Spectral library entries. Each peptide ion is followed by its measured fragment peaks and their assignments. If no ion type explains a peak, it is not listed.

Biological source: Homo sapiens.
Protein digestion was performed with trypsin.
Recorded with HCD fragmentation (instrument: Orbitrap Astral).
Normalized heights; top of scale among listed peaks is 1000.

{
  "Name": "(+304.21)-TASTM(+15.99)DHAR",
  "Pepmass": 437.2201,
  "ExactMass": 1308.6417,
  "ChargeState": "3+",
  "peakList": [[110.071, 215, "imm. H"], [175.119, 347, "y1+"], [192.111, 203, "y3++"], [246.156, 326, "y2+"], [249.623, 90, "y4++"], [253.092, 68, "internal DH"], [305.214, 139, "tag ion"], [366.188, 73, "y3-NH3+"], [383.214, 1000, "y3+"], [406.261, 625, "b1+"], [415.886, 132, "prec-CH4SO+++"], [449.304, 99, "a2+"], [477.300, 732, "b2+"], [481.217, 78, "y4-NH3+"], [498.241, 483, "y4+"], [536.334, 131, "a3+"], [546.320, 345, "b3-H2O+"], [564.330, 428, "b3+"], [581.277, 484, "y5-CH4SO+"], [645.274, 140, "y5+"], [647.366, 175, "b4-H2O+"], [665.376, 145, "b4+"], [682.326, 165, "y6-CH4SO+"], [769.355, 189, "y7-CH4SO+"], [833.357, 66, "y7+"], [840.396, 142, "y8-CH4SO+"], [863.440, 66, "b6-CH4SO+"], [904.389, 74, "y8+"]]
}
Confidence: high, 99%

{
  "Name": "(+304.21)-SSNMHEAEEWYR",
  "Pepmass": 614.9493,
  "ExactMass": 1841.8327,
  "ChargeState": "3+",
  "peakList": [[110.071, 1000, "imm. H"], [136.075, 92, "imm. Y"], [158.091, 39, "y1-NH3+"], [159.091, 81, "imm. W"], [175.118, 236, "y1+"], [267.108, 45, "internal HE"], [269.106, 41, "internal MH"], [305.215, 35, "tag ion"], [321.155, 72, "y2-NH3+"], [330.128, 33, "internal EAE"], [338.181, 43, "y2+"], [392.245, 37, "b1+"], [431.212, 78, "b5++"], [461.270, 36, "b2-H2O+"], [479.278, 60, "b2+"], [495.734, 162, "b6++"], [507.235, 39, "y3-NH3+"], [516.205, 38, "internal AEEW"], [524.259, 141, "y3+"], [560.242, 96, "y8++"], [565.325, 79, "a3+"], [575.308, 60, "b3-H2O+"], [593.320, 633, "b3+"], [595.774, 73, "b8++"], [653.303, 163, "y4+"], [660.295, 47, "b9++"], [696.368, 220, "a4+"], [724.362, 475, "b4+"], [782.343, 125, "y5+"], [853.381, 469, "y6+"], [964.414, 85, "y7-H2O+"], [982.423, 560, "y7+"], [1119.489, 220, "y8+"], [1250.519, 60, "y9+"]]
}
Confidence: high, 99%

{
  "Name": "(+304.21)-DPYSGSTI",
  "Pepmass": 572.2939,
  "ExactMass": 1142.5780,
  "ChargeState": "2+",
  "peakList": [[136.075, 775, "imm. Y"], [171.076, 214, "internal ST-H2O"], [189.086, 73, "internal ST"], [215.138, 167, "y2-H2O+"], [233.148, 175, "y2+"], [302.172, 49, "y3-H2O+"], [420.240, 1000, "b1+"], [517.292, 693, "b2+"], [652.360, 325, "a3+"], [680.356, 501, "b3+"], [739.390, 112, "a4+"], [749.380, 60, "b4-H2O+"], [767.387, 92, "b4+"], [806.399, 59, "b5-H2O+"], [824.409, 279, "b5+"], [893.431, 129, "b6-H2O+"], [911.438, 95, "b6+"]]
}
Confidence: high, 99%